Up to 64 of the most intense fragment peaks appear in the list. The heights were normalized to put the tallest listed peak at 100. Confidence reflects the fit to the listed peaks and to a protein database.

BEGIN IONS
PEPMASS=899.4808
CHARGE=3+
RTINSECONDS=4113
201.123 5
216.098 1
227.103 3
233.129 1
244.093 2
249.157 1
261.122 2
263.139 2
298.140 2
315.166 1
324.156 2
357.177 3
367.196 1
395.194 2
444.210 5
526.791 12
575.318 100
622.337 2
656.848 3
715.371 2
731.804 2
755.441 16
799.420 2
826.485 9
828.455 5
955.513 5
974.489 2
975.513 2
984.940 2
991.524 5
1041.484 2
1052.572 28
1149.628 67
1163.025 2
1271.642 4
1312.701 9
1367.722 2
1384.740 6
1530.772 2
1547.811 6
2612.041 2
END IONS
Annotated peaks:
  755.441 y6
  826.485 y7 +A
  955.513 y8 +E
  1052.572 y9 +P
  526.791 y9²⁺
  1149.628 y10 +P
  575.318 y10²⁺
  1312.701 y11 +Y
  656.848 y11²⁺
  201.123 b2 +SI
  315.166 b3 +N
  444.210 b4 +E
  799.420 b6 +LK(+114.04)
  1384.740 b12
  1547.811 b13 +Y
  298.140 b3-NH3
  1367.722 b12-NH3
  1530.772 b13-NH3
  216.098 int(NT)
  227.103 int(PE)
  233.129 int(YP-CO)
  244.093 int(NE)
  261.122 int(YP)
  324.156 int(PPE)
  357.177 int(INE)
  395.194 int(PPEA)
Best hit: SINELK(+114.04)NTSGLLYPPEAPELQIR
Match probability: 99%
PTMs: a diglycine remnant of ubiquitin on K6; Formula: C119H194N32O39; Matched intensity: 89%; Cleavages seen: 10 of 22; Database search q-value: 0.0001; Protein match: Trafficking protein particle complex 8 (Trappc8, A0A286YCX6); Residues: 402-424; Observed mass: 2695.421 Da; Residues whose order the peaks leave open: S1-I2, L5-K6, N7-L12, P18-R23

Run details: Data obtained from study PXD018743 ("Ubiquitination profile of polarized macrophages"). Taxon: Mus musculus. Recorded for this sample: material: macrophages; treatment: lipopolysaccharide; extract: K-ε-GG ubiquitin remnant peptide enrichment. Protein digestion was performed with trypsin. Measured on Q Exactive (HCD).